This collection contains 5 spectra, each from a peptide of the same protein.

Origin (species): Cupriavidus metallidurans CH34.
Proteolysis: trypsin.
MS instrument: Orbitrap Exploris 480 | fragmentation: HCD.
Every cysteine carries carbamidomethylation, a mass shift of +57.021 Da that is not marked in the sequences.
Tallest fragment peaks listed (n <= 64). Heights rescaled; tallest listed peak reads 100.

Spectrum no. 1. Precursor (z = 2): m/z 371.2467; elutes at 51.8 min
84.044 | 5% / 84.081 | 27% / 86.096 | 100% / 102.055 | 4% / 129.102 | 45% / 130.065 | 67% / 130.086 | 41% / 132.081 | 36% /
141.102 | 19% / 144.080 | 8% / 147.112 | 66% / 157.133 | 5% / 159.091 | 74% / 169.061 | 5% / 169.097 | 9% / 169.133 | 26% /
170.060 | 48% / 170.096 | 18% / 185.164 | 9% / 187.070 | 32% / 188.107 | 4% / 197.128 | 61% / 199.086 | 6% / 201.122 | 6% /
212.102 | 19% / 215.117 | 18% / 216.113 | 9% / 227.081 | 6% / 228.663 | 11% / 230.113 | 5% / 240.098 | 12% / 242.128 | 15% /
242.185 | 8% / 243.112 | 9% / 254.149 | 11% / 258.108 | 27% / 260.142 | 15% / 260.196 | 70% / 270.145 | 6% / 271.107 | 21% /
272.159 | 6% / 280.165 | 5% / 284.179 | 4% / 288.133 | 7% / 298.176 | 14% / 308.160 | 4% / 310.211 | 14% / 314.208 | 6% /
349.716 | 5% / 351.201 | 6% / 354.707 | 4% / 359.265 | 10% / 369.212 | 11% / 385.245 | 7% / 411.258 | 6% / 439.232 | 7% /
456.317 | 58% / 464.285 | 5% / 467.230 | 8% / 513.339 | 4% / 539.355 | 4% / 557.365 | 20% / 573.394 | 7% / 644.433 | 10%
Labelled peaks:
mz,ion
84.081,immonium K-NH3
86.096,immonium L/I
129.102,y1-H2O
130.086,y1-NH3
141.102,a2
147.112,y1
169.097,b2
242.185,y2-H2O
254.149,int. ATV-H2O
260.196,y2
270.145,b3
272.159,int. ATV
314.208,y6-NH3 2+
351.201,b4-H2O
369.212,b4
385.245,int. ATVL
464.285,b5-H2O
573.394,y5
644.433,y6
Top hit: PATVLIK
Reliability: high

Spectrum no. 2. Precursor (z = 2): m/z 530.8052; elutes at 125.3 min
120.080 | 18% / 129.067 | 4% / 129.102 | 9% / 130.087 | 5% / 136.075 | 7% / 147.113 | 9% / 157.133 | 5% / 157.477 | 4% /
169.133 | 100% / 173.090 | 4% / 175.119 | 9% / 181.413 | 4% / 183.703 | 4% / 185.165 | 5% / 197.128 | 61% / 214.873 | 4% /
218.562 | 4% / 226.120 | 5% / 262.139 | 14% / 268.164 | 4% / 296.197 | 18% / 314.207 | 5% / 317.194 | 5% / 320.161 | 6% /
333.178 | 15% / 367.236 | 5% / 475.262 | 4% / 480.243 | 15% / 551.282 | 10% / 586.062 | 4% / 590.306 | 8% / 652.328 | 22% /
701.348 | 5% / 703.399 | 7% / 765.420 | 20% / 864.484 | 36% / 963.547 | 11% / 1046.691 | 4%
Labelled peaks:
mz,ion
120.080,immonium F
129.102,y1-H2O
130.087,y1-NH3
147.113,y1
169.133,a2
173.090,int. TA
197.128,b2
262.139,y2
296.197,b3
314.207,int. VIT
320.161,int. TAF
333.178,y3
480.243,y4
551.282,y5
652.328,y6
765.420,y7
864.484,y8
963.547,y9
Top hit: PVVITAFADK
Reliability: high

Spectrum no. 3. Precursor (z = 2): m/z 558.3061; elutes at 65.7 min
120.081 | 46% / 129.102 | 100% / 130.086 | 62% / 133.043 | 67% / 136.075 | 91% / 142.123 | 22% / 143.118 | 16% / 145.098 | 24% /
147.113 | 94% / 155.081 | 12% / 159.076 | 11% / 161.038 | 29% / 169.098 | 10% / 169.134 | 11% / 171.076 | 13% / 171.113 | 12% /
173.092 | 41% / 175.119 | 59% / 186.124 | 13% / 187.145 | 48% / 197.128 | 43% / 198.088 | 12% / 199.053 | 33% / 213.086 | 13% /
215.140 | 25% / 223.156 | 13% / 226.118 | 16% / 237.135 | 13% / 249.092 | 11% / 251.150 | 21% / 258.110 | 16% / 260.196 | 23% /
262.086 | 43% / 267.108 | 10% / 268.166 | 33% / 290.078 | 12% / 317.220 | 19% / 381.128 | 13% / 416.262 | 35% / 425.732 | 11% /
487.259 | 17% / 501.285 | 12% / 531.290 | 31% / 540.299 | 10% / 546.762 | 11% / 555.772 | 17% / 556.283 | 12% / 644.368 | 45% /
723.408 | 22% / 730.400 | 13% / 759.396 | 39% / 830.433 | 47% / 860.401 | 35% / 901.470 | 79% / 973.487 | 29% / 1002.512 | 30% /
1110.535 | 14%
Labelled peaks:
mz,ion
175.119,y1
187.145,a2
197.128,b2-H2O
215.140,b2
258.110,int. AAD
268.166,b3-H2O
416.262,y4
531.290,y5
644.368,y6
759.396,y7
830.433,y8
901.470,y9
1002.512,y10
Top hit: LTAADLDAAVR
Reliability: high

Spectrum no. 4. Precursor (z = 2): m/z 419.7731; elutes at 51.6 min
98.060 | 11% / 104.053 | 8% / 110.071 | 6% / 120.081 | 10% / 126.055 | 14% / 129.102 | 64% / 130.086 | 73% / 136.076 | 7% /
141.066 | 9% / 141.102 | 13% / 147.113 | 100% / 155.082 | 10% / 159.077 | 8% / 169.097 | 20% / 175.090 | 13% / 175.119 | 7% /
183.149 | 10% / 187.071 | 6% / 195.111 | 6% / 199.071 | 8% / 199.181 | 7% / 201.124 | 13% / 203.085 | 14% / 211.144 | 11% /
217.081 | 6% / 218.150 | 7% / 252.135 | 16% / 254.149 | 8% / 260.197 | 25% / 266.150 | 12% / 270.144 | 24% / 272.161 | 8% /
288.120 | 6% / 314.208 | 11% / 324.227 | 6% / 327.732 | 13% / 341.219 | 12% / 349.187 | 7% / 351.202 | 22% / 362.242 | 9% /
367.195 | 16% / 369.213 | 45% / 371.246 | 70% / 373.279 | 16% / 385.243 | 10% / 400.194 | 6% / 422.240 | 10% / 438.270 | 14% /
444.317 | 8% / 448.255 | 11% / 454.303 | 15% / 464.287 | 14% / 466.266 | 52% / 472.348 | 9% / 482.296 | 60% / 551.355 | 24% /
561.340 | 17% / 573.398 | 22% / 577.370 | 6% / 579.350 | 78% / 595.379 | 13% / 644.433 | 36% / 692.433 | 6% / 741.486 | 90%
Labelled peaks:
mz,ion
129.102,y1-H2O
130.086,y1-NH3
141.102,int. PA-CO
147.113,y1
169.097,int. PA
195.111,b2
201.124,int. TV
252.135,int. PAT-H2O
254.149,int. ATV-H2O
260.197,y2
266.150,b3
270.144,int. PAT
272.161,int. ATV
314.208,y6-NH3 2+
349.187,b4-H2O
362.242,y7-H2O 2+
367.195,b4
369.213,int. PATV
371.246,y7 2+
373.279,y3
385.243,int. ATVL
438.270,a5
448.255,b5-H2O
466.266,b5
472.348,y4
482.296,int. PATVL
551.355,a6
561.340,b6-H2O
573.398,y5
579.350,b6
595.379,int. PATVLI
644.433,y6
692.433,b7
741.486,y7
Top hit: PPATVLIK
Reliability: high

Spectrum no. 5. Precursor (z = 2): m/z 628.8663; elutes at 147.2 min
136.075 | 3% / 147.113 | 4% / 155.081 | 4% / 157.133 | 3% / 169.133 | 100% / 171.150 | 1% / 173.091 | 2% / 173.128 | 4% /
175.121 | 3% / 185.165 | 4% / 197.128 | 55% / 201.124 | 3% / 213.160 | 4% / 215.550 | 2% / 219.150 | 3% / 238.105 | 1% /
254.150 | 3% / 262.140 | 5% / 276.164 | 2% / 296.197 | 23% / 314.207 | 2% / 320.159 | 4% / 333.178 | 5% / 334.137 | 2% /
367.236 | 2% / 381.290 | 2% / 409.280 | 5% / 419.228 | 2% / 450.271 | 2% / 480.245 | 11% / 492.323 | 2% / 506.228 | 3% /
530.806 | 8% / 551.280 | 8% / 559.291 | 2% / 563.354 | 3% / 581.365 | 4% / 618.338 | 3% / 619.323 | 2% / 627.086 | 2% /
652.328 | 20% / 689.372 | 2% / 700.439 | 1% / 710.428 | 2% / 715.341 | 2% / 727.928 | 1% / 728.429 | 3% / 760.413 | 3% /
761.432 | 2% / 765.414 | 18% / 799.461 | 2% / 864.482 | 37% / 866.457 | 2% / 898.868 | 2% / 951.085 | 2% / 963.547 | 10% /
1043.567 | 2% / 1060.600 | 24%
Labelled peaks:
mz,ion
147.113,y1
155.081,int. TA-H2O
169.133,a2
173.091,int. TA
185.165,int. VI-CO
197.128,b2
213.160,int. VI
262.140,y2
296.197,int. VPV
314.207,int. VIT
320.159,int. TAF
333.178,y3
334.137,int. FAD
409.280,int. PVVI
480.245,y4
492.323,b5
530.806,y10 2+
551.280,y5
581.365,int. PVVITA
652.328,y6
765.414,y7
864.482,y8
963.547,y9
1043.567,y10-NH3
1060.600,y10
Top hit: PVPVVITAFADK
Reliability: high

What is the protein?
Large ribosomal subunit protein uL11 (rplK, Q1LI16).

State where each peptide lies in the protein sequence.
PVPVVITAFADK (54-65), PVVITAFADK (56-65), PPATVLIK (74-81), PATVLIK (75-81), LTAADLDAAVR (117-127).

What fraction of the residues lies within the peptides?
Coverage by residue: 31 of 143 (22%).